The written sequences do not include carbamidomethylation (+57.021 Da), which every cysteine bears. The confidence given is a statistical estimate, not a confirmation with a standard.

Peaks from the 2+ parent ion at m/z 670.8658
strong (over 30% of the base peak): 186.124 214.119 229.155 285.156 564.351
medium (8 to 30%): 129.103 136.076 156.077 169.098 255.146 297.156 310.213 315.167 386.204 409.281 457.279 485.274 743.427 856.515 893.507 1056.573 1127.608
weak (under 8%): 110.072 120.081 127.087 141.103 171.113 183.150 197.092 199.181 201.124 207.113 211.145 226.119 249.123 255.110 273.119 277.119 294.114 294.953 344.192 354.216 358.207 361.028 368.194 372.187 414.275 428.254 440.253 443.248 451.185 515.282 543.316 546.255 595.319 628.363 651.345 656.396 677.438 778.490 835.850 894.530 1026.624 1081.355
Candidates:
  NVAYDTLPIVVH (prob. 0.99)
Mods: none
Calculated monoisotopic mass: 1339.7136 Da
Error: +2.6 ppm
Backbone bonds with an ion: 9 of 11
Residues whose order the peaks leave open: N1-V2, P8-I9
Annotation: y(1)+ 156.077 | y(2)+ 255.146 | y(3)+ 354.216 | y(5)+ 564.351 | y(6)+ 677.438 | y(7)+ 778.490 | y(8)+ 893.507 | y(9)+ 1056.573 | y(10)+ 1127.608 | b(2)+ 214.119 | b(3)+ 285.156 | b(2)-NH3+ 197.092 | a(2)+ 186.124 | int. VA 171.113 | int. LP-CO 183.150 | int. LP 211.145 | int. PIV 310.213 | int. PIVV 409.281 | int. AYDT 451.185 | immonium H 110.072 | immonium Y 136.076

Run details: Origin (species): Homo sapiens. Fragmentation type: HCD.